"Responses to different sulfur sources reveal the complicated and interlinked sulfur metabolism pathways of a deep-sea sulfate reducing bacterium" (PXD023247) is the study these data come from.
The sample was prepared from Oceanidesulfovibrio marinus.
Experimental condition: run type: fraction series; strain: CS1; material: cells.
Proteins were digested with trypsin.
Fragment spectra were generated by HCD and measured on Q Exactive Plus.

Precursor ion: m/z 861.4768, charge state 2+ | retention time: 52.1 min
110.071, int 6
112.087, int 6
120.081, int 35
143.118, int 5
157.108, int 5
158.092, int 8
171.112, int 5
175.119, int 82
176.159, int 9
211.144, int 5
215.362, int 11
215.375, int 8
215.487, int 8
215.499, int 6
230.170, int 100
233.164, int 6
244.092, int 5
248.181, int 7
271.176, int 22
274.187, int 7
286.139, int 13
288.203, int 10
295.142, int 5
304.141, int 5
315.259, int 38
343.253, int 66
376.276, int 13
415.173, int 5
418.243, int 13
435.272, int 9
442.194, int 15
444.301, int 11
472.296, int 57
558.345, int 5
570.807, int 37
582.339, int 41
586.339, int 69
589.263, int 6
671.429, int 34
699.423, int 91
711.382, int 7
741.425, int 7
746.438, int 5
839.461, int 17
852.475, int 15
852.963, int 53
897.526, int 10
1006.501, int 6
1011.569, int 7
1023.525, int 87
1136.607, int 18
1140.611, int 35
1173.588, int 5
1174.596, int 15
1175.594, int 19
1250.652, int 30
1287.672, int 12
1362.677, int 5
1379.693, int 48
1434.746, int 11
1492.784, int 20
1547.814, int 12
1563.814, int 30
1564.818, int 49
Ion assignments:
- 175.12: y1
- 288.20: y2
- 435.27: y3
- 582.34: y4
- 711.38: y5
- 1023.53: y8
- 1136.61: y9
- 1250.65: y10
- 1379.69: y11
- 343.25: b1
- 472.30: b2
- 586.34: b3
- 699.42: b4
- 897.53: b6
- 1011.57: b7
- 1140.61: b8
- 1287.67: b9
- 1434.75: b10
- 157.11: y1-H2O
- 158.09: y1-NH3
- 271.18: y2-NH3
- 418.24: y3-NH3
- 1006.50: y8-NH3
- 1362.68: y11-NH3
- 315.26: a1
- 444.30: a2
- 558.35: a3
- 671.43: a4
- 852.48: precursor-H2O^2
- 852.96: precursor-NH3^2
- 211.14: internal LP
- 244.09: internal EN
- 295.14: internal FF
- 442.19: internal PTNE
- 589.26: internal PTNEF
- 112.09: imm(R-NH3)
- 120.08: imm(F)
- 230.17: cleaved tag
Suggested sequence: (+229.16)-LENLPTNEFFLR
Confidence: 99%
Precursor error: +2.3 ppm
Intensity explained: 77%
Backbone bonds with an ion: 10 of 11
Protein match: ABC transporter ATP-binding protein (DQK91_04925, A0A6P1ZK92)
Residues: 545-556